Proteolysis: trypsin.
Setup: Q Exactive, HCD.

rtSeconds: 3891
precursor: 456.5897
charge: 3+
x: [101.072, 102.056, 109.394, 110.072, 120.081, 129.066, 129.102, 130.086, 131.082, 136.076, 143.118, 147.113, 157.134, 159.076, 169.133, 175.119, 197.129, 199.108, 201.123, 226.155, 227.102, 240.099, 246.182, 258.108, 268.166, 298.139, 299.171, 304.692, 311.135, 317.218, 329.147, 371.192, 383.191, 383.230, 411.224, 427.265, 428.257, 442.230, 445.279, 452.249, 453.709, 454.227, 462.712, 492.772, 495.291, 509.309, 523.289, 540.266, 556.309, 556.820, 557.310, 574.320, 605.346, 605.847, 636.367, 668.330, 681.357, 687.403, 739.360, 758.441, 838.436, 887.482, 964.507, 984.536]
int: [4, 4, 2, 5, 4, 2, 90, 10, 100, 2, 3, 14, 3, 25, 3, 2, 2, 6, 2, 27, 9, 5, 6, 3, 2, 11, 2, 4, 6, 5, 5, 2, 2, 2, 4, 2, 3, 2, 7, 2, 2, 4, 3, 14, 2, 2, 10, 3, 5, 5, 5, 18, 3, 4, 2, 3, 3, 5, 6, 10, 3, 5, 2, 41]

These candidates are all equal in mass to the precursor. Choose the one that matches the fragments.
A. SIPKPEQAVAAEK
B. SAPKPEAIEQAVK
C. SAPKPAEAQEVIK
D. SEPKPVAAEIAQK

B, namely SAPKPEAIEQAVK. Matching b and y ions: 2 for A, 14 for B, 9 for C and 2 for D.

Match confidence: near certain, 99%
Peak assignments: [(147.113, "y1"), (246.182, "y2"), (317.218, "y3"), (445.279, "y4"), (574.320, "y5"), (687.403, "y6"), (758.441, "y7"), (887.482, "y8"), (984.536, "y9"), (492.772, "y9^2+"), (556.820, "y10^2+"), (605.346, "y11^2+"), (159.076, "b2"), (681.357, "b7"), (129.102, "y1-18"), (130.086, "y1-17"), (427.265, "y4-18"), (556.309, "y5-18"), (131.082, "a2"), (199.108, "int PE-28"), (226.155, "int PK"), (227.102, "int PE"), (240.099, "int EQ-18"), (258.108, "int EQ"), (298.139, "int PEA"), (299.171, "int QAV"), (311.135, "int EQA-18"), (329.147, "int EQA"), (371.192, "int IEQ"), (411.224, "int PEAI"), (442.230, "int AIEQ"), (452.249, "int PKPE"), (523.289, "int PKPEA"), (540.266, "int PEAIE"), (668.330, "int PEAIEQ"), (101.072, "immonium Q"), (102.056, "immonium E"), (605.847, "y11^2+ isotope")]